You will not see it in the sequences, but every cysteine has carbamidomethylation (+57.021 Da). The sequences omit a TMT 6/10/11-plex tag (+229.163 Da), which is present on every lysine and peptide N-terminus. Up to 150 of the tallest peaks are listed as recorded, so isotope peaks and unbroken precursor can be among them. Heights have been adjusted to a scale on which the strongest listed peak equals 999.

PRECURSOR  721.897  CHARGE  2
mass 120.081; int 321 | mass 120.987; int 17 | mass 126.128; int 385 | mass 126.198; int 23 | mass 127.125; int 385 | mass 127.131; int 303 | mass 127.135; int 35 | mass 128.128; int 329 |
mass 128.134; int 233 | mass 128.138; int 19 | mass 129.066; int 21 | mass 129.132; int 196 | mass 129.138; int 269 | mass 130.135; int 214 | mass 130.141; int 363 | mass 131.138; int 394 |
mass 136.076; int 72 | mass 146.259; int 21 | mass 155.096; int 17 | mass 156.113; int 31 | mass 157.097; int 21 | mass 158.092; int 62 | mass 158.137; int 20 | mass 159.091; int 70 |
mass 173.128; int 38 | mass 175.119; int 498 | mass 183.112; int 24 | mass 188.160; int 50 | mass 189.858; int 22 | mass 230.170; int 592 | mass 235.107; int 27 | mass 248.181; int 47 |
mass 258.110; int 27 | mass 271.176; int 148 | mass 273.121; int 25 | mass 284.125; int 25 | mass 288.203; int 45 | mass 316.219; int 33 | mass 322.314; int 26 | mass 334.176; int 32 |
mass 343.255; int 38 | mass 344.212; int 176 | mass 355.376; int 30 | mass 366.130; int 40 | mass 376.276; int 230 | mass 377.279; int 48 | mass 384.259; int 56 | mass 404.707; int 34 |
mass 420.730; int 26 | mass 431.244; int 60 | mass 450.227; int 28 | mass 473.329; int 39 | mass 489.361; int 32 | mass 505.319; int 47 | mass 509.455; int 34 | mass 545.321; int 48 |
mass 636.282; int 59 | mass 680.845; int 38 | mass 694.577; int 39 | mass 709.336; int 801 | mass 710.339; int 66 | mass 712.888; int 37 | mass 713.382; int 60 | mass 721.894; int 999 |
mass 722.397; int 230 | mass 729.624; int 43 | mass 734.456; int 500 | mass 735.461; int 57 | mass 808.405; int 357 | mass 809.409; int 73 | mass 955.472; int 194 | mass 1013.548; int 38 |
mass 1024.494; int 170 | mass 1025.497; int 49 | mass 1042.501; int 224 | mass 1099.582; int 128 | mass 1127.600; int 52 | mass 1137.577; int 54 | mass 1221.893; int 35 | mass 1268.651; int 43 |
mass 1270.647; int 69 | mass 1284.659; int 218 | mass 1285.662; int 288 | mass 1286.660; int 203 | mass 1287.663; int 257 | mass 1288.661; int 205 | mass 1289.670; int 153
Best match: NSYDVFSLLR [very high, 99%]
Mods: only the fixed ones | Calculated mass: 1441.7768 Da | Explained intensity: 76% | Bonds covered: 8 of 9 | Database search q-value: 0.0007
Fragment assignments: immonium F at 120.081, reporter at 126.128, reporter at 127.125, reporter at 127.131, reporter at 127.135, reporter at 128.128, reporter at 128.134, reporter at 128.138, reporter at 129.132, reporter at 129.138, reporter at 130.135, reporter at 130.141, reporter at 131.138, immonium Y at 136.076, y1-NH3 at 158.092, y1 at 175.119, cleaved tag at 230.170, int FS at 235.107, y2-NH3 at 271.176, y2 at 288.203, a1 at 316.219, int VFS at 334.176, b1 at 344.212, int SYD at 366.130, y3-NH3 at 384.259, b2 at 431.244, b4 at 709.336, b4 13C at 710.339, p-H2O^2+ at 712.888, p-NH3^2+ at 713.382, p^2+ at 721.894, p^2+ 13C at 722.397, y6 at 734.456, y6 13C at 735.461, b5 at 808.405, b5 13C at 809.409, b6 at 955.472, b7-H2O at 1024.494, b7-H2O 13C at 1025.497, b7 at 1042.501, y9 at 1099.582, b8-H2O at 1137.577

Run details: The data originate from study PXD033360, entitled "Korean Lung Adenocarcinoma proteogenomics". The origin of the sample is Homo sapiens. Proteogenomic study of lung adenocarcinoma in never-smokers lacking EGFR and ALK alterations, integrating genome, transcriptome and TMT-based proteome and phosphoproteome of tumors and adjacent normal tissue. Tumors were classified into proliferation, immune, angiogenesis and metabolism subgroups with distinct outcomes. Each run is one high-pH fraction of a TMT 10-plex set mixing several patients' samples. Cleavage enzyme: trypsin. The instrument was Q Exactive, and the fragmentation method was HCD.